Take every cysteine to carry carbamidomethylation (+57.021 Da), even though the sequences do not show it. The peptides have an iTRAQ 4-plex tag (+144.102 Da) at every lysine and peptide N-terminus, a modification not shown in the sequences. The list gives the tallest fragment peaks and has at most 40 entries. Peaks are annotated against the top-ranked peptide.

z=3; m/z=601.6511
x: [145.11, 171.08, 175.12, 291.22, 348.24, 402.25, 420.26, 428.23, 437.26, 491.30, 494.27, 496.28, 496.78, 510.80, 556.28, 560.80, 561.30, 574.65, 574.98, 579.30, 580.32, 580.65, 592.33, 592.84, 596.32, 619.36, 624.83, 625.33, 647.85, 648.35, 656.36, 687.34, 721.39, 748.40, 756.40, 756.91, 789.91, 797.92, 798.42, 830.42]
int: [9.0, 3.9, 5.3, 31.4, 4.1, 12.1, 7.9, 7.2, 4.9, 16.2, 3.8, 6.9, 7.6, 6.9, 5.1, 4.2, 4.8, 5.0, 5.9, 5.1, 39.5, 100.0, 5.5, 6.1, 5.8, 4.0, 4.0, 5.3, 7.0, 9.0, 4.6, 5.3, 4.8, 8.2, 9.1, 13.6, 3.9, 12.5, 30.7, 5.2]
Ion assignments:
mz,ion
291.22,y1
402.25,y2-H2O
420.26,y2
428.23,b3-CH4SO
491.30,y3
510.80,y6(2+)
556.28,b4-CH4SO
580.32,prec-CH4SO(3+)
592.33,y7(2+)
592.84,y7(2+) isotope
619.36,y4
647.85,y8-NH3(2+)
648.35,y8-NH3(2+) isotope
656.36,y8(2+)
748.40,y5
756.40,y10(2+)
756.91,y10(2+) isotope
First choice: M(+15.99)AEQYKEQAEK [0.99]
Modifications: oxidation on M1 | Error: +3.8 ppm | Explained intensity: 44% | Bonds covered: 9 of 10 | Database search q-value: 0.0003 | Source protein: Myosin-11 (MYH11, P35749) | Position in protein: 1864-1874 | Organism: Homo sapiens | Observed mass: 1801.931 Da

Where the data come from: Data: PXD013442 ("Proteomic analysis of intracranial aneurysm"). Source organism: Homo sapiens. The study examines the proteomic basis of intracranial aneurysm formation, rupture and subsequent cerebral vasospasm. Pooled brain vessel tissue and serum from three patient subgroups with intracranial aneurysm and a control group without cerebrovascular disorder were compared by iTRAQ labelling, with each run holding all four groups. Experimental condition: material: brain vessel tissue; groups in itraq mix: control and three intracranial aneurysm subgroups (pooled). enzyme=trypsin. Precursors were fragmented using HCD; instrument: LTQ Orbitrap.